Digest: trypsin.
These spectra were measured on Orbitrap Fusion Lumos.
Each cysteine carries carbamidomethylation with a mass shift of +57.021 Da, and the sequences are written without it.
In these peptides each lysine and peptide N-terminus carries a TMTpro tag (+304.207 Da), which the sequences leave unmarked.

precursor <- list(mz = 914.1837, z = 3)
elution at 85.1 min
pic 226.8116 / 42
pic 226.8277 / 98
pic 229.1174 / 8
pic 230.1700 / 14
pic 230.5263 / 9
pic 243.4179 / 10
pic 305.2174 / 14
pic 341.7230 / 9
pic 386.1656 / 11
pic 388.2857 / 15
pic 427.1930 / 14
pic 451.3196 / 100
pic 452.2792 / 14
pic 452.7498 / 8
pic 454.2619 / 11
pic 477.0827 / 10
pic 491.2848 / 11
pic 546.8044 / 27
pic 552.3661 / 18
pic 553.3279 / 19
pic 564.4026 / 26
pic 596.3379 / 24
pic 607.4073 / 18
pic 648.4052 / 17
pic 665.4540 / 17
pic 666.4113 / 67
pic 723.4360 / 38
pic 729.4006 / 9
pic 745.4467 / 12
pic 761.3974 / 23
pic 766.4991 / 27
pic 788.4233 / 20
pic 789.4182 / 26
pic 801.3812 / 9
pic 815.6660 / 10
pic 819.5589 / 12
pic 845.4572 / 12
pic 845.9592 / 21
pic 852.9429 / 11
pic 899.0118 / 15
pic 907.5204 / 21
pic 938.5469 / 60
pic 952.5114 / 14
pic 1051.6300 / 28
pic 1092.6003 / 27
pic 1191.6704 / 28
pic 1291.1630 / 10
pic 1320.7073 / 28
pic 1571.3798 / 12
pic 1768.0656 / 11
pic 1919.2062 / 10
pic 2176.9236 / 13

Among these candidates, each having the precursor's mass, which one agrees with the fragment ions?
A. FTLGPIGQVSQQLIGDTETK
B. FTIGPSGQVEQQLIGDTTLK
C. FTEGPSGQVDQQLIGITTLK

Best fit: B
Ion types: b and y; matched: 6 for A, 14 for B and 6 for C.

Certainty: very strong, 99%
Peak labels: 229.1174 internal VE, 386.1656 internal EQQ, 451.3196 y1, 452.2792 b1, 553.3279 b2, 564.4026 y2, 648.4052 b3-H2O, 665.4540 y3, 666.4113 b3, 723.4360 b4, 766.4991 y4, 907.5204 b6, 938.5469 y6, 952.5114 y15-NH3^2+, 1051.6300 y7, 1092.6003 b8, 1191.6704 b9, 1320.7073 b10